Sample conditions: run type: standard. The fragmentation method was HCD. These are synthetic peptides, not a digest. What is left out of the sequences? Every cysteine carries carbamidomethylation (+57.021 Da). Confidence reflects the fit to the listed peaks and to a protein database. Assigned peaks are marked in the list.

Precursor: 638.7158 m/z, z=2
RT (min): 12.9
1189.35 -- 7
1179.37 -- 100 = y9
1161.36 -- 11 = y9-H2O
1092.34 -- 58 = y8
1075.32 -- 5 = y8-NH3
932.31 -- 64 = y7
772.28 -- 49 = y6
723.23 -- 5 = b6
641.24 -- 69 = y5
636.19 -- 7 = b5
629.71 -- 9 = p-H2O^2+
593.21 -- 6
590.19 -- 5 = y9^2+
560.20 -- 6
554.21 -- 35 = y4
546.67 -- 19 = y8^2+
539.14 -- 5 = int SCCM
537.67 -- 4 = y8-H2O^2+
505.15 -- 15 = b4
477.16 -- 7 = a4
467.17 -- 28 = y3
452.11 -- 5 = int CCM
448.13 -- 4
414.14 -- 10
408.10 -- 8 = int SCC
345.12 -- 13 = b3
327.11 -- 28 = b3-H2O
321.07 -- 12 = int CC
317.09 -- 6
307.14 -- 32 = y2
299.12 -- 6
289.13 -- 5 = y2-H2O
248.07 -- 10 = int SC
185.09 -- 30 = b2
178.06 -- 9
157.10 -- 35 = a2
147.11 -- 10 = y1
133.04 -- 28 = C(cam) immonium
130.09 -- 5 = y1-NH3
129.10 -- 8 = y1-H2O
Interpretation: PSCCMSSCCK
Match confidence: high
Mods: only the fixed ones | Molecular formula: C45H77N15O18S5 | Explained intensity: 93% | Precursor neutral mass: 1275.417 Da | Residues whose order the peaks leave open: none